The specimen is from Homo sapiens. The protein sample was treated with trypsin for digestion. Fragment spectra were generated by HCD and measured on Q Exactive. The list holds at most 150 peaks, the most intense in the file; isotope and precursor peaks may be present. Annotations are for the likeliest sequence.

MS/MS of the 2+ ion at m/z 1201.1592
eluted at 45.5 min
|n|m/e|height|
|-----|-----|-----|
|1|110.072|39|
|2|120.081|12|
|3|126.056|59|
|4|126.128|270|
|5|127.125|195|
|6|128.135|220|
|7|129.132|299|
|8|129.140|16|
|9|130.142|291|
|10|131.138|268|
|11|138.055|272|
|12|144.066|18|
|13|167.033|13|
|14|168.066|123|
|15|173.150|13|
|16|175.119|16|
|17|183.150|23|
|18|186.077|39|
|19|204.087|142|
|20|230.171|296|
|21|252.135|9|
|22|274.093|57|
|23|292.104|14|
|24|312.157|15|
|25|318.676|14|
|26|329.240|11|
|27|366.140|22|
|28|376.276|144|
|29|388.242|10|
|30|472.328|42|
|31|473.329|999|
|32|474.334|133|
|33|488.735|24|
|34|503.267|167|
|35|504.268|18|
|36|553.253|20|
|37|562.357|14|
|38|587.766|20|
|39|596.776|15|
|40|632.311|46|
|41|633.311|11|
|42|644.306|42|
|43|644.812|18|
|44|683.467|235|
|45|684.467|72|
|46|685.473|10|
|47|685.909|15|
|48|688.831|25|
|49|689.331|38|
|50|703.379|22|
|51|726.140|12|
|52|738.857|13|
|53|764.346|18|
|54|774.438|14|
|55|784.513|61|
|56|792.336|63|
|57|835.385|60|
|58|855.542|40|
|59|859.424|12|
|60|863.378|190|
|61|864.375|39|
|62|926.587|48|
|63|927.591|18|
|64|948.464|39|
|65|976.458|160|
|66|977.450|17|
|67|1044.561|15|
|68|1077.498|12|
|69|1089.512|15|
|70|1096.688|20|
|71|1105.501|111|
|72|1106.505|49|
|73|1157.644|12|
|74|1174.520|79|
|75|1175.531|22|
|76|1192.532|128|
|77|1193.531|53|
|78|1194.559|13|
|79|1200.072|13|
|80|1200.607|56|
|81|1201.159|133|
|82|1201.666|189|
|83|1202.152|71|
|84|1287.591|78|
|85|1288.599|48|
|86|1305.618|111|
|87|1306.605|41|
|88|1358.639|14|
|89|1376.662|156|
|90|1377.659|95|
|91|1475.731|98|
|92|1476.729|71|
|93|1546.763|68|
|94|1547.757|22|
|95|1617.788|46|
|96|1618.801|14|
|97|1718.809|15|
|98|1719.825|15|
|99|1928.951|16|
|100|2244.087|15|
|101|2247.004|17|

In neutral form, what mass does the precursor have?
In daltons, 2400.304, from (m/z − 1.00728) × 2.

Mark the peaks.
- y1, 376.276
- y2, 473.329
- y4, 683.467
- y5, 784.513
- y6, 855.542
- y7, 926.587
- y9, 1096.688
- b2, 388.242
- b3, 503.267
- b4, 632.311
- b5, 792.336
- b6, 863.378
- b7, 976.458
- b8, 1105.501
- b9, 1192.532
- b10, 1305.618
- b11, 1376.662
- b12, 1475.731
- b13, 1546.763
- b14, 1617.788
- b17, 1928.951
- b9-H2O, 1174.520
- b10-H2O, 1287.591
- b11-H2O, 1358.639
- a5, 764.346
- a6, 835.385
- a7, 948.464
- precursor²⁺, 1201.159
- tag ion, 230.171
- reporter, 126.128
- reporter, 127.125
- reporter, 128.135
- reporter, 129.132
- reporter, 129.140
- reporter, 130.142
- reporter, 131.138
- y2 M+1, 474.334
- b3 M+1, 504.268
- b4 M+1, 633.311
- y4 M+1, 684.467
- y4 M+2, 685.473
- b6 M+1, 864.375
- y7 M+1, 927.591
- b8 M+1, 1106.505
- b9-H2O M+1, 1175.531
- b9 M+1, 1193.531
- precursor²⁺ M+1, 1201.666
- b10-H2O M+1, 1288.599
- b11 M+1, 1377.659
- b12 M+1, 1476.729
- b13 M+1, 1547.757
- b14 M+1, 1618.801

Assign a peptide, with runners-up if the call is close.
[TMT6plex]-GTDEC[Carbamidomethyl]AIESIAVAATPIPK[TMT6plex]
Assignment confidence: firm, 99%

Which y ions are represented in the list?
y1, y2, y4, y5, y6, y7 and y9.

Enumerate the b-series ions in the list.
b2, b3, b4, b5, b6, b7, b8, b9, b10, b11, b12, b13, b14 and b17.

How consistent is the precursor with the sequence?
Error +2.6 ppm vs. calculated m/z 1201.1561.